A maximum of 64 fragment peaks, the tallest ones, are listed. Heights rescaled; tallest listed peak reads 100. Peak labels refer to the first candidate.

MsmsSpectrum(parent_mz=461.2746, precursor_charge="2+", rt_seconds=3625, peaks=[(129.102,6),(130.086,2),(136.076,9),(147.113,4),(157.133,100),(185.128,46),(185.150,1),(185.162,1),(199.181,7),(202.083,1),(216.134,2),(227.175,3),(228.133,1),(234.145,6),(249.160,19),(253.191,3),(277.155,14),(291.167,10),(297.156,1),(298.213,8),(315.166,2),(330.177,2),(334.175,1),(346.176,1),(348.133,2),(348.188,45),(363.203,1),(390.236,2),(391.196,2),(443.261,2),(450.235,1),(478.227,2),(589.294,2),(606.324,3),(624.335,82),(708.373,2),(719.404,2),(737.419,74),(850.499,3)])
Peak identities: 157.13 (a2), 624.34 (y6), 737.42 (y7), 185.13 (b2), 348.19 (y4), 249.16 (int(IY-CO)), 277.16 (int(IY)), 291.17 (y3), 136.08 (Imm-Y), 298.21 (b3), 199.18 (int(LI-CO)), 129.10 (y1-H2O), 234.15 (y2), 147.11 (y1), 850.50 (y8), 227.18 (int(LI)), 606.32 (y6-H2O), 330.18 (y4-H2O), 719.40 (y7-H2O), 443.26 (b4-H2O), 216.13 (y2-H2O), 315.17 (int(IGGS)), 391.20 (int(YIGG)), 130.09 (y1-NH3), 390.24 (int(LIY)), 228.13 (int(IGG)), 202.08 (int(GGS)), 334.18 (int(YIG))
Match: ALIYIGGSK
ID confidence: secure
Elemental formula: C43H72N10O12 | Error: +1.7 ppm | Matched intensity: 96% | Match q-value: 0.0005 | Source protein: Vitellogenin (RvY_01318-1, A0A1D1UN12) | Location: 1590-1598 | Measured neutral mass: 920.535 Da

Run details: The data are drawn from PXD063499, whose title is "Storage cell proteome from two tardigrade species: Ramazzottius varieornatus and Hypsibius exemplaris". Organisms in this study: Ramazzottius varieornatus and Hypsibius exemplaris. Conditions of this sample: material: storage cells; treatment: starved 48 h. Proteins were proteolysed with trypsin. Which instrument and fragmentation? Orbitrap Exploris 480 and HCD.